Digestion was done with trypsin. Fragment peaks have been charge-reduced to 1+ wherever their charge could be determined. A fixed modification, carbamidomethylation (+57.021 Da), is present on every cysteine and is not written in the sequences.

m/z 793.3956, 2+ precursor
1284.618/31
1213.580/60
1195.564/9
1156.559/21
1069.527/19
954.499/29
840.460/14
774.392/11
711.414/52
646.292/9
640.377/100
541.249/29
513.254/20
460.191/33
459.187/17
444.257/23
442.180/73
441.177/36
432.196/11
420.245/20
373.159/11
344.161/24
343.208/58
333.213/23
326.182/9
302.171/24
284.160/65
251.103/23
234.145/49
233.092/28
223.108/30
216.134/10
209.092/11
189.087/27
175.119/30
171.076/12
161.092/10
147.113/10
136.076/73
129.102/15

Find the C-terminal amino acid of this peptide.
Arginine, i.e. R.

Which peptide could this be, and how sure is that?
TSLAGSDNEAPVTPAR
Posterior probability: 0.99

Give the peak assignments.
175.119 is y1 | 343.208 is y3 | 444.257 is y4 | 640.377 is y6 | 711.414 is y7 | 840.460 is y8 | 954.499 is y9 | 1069.527 is y10 | 1156.559 is y11 | 1213.580 is y12 | 1284.618 is y13 | 189.087 is b2 | 302.171 is b3 | 326.182 is y3-NH3 | 1195.564 is y12-H2O | 171.076 is b2-H2O | 284.160 is b3-H2O | 161.092 is a2

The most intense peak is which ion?
You are looking at y6 at m/z 640.377, which corresponds to the last 6 residues (PVTPAR), charge 1+.

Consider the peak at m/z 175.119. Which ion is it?
The m/z 175.119 peak is y1, meaning the last residue (R), charge 1+.